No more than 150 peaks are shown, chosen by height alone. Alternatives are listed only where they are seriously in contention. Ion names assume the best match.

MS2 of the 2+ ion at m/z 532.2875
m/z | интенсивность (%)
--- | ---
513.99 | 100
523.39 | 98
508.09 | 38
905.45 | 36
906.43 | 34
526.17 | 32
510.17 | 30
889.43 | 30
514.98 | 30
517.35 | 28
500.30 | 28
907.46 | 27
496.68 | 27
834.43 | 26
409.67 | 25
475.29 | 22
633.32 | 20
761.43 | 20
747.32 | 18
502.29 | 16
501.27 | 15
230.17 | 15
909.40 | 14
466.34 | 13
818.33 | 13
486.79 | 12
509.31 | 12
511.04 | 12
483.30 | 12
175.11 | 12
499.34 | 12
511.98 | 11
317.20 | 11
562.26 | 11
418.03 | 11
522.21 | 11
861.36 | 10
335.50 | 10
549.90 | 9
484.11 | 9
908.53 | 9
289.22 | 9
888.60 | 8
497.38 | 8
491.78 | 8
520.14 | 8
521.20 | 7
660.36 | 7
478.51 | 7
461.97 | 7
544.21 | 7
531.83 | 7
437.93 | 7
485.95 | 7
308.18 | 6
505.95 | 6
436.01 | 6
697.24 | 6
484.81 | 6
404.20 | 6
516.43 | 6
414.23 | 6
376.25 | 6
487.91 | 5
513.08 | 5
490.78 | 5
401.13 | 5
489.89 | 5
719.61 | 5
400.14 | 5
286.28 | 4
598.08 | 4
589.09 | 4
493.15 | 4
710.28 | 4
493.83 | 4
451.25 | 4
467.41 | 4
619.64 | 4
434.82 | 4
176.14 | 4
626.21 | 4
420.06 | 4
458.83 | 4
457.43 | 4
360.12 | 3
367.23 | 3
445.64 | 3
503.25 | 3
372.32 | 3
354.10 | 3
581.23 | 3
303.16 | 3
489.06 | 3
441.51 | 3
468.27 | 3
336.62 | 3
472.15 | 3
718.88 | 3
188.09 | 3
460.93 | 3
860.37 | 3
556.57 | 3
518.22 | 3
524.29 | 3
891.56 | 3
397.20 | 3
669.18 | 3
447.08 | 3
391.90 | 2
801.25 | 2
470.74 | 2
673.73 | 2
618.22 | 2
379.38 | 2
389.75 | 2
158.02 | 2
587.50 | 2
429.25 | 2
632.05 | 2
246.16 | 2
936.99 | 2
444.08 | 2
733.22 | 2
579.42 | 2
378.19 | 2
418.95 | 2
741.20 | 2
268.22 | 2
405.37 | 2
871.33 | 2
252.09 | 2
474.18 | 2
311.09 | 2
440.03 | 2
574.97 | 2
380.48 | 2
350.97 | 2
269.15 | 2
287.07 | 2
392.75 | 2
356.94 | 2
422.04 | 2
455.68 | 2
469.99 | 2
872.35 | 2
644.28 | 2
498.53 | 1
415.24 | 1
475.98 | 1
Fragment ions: 175.11 = y1 +R, 246.16 = y2 +A, 303.16 = y3 +G, 502.29 = y5 +AQ, 660.36 = y7 +AS, 747.32 = y8 +S, 317.20 = b1 +[+229.1629]-S, 404.20 = b2 +S, 475.29 = b3 +A, 562.26 = b4 +S, 633.32 = b5 +A, 761.43 = b6 +Q, 818.33 = b7 +G, 889.43 = b8 +A, 158.02 = y1-NH3, 414.23 = y4-NH3, 289.22 = a1, 376.25 = a2, 523.39 = parent-H2O 2+, 405.37 = b2 isotope, 415.24 = y4-NH3 isotope, 503.25 = y5 isotope
Proposed sequence: [+229.1629]-SSASAQGAR [confident, 99%]
Calculated monoisotopic mass: 1062.5621 Da
Precursor mass error: -1.5 ppm
Matched intensity: 24%
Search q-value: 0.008
Precursor neutral mass: 1062.560 Da
Order not fixed by the main ion series: none

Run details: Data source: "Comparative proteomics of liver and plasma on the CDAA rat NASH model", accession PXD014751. In terms of species, the sample is from Rattus norvegicus. Recorded for this sample: strain: Han Wistar (RjHan:WI); time: 12 weeks on diet; diet: CDAA and CSAA animals mixed in one TMT plex. The peptides come from proteins digested with trypsin. Run on Orbitrap Fusion Lumos, fragmented with CID. Fragment tolerance: 0.5 m/z.